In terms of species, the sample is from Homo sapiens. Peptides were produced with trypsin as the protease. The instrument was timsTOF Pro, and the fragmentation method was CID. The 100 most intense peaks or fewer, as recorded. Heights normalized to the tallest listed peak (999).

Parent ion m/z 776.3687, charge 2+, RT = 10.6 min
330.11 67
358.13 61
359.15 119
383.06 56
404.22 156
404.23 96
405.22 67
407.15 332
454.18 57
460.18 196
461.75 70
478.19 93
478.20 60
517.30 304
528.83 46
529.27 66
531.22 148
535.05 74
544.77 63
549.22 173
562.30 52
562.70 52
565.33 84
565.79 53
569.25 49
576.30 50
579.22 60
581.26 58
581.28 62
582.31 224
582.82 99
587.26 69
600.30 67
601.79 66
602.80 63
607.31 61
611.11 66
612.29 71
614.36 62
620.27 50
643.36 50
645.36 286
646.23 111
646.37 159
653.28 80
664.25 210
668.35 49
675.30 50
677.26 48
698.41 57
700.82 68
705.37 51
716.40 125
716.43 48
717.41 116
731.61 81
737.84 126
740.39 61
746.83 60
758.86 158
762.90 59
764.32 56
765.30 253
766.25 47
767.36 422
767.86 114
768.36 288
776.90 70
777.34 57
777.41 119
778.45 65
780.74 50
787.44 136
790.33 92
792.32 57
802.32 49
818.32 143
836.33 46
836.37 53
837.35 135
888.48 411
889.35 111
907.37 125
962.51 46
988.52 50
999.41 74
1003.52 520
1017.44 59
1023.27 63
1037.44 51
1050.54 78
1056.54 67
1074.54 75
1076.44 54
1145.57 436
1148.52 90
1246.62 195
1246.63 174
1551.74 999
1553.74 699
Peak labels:
y9: 1003.52
y11: 1145.57
precursor-H2O^2: 767.36
y8: 888.48
b3: 407.15
y4: 517.30
y5: 645.36
b7: 765.30
b6: 664.25
b4-H2O: 460.18
y12: 1246.63
b5: 549.22
y5 13C: 646.37
b5-H2O: 531.22
b8-H2O: 818.32
y7: 787.44
y6: 716.40
b9: 907.37
int TAAD: 359.15
y6 13C: 717.41
precursor-H2O^2 13C: 767.86
b6-H2O: 646.23
b9-H2O: 889.35
y3: 404.23
b4: 478.19
b11: 1148.52
y10: 1074.54
y10-H2O: 1056.54
y10-NH3^2: 529.27
b10-H2O: 1017.44
y6-H2O: 698.41
b8: 836.33
Peptide call: SW(diox)TAADTAAQITQR (strong)
Elemental formula: C64H102N20O25
Theoretical neutral mass: 1550.7325 Da
Error: -6.2 ppm
Bonds covered: 10 of 13
Measured neutral mass: 1550.723 Da
Order taken from the database: S1-W2, T12-R14